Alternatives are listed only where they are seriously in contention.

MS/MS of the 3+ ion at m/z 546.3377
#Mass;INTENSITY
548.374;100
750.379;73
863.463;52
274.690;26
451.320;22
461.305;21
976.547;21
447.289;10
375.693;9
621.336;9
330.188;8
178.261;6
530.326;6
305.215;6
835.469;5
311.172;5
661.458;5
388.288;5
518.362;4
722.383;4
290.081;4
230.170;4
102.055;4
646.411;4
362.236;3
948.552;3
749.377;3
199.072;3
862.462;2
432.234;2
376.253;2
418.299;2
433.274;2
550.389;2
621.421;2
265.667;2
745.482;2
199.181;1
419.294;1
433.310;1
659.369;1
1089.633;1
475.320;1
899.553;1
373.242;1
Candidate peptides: {"(+304.21)-GVC(+57.02)ELLIPK(+304.21)": "99%"}
Molecular formula: C62[13C]14H131N13[15N]4O19S | Precursor mass error: +2.1 ppm | Matched intensity: 80% | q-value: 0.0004 | Taxon: Mus musculus | Precursor neutral mass: 1635.991 Da | Order not fixed by the main ion series: none
Identified fragments:
- 548.374: y2
- 750.379: b4
- 863.463: b5
- 274.690: y2++
- 451.320: y1
- 461.305: b2
- 976.547: b6
- 621.336: b3
- 305.215: tag ion
- 835.469: a5
- 661.458: y3
- 722.383: a4
- 290.081: int C(+57.02)E
- 102.055: imm. E
- 362.236: b1
- 948.552: a6
- 433.310: a2
- 1089.633: b7

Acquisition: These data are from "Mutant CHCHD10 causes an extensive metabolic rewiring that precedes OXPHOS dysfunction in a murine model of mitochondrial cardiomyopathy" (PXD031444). The sample comes from Mus musculus. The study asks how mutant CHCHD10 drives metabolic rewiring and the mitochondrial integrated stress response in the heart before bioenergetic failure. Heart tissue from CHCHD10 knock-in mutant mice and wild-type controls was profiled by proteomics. Recorded for this sample: material: heart. Protein digestion was performed with trypsin. Instrument used: Orbitrap Fusion Lumos. Fragmentation used: HCD.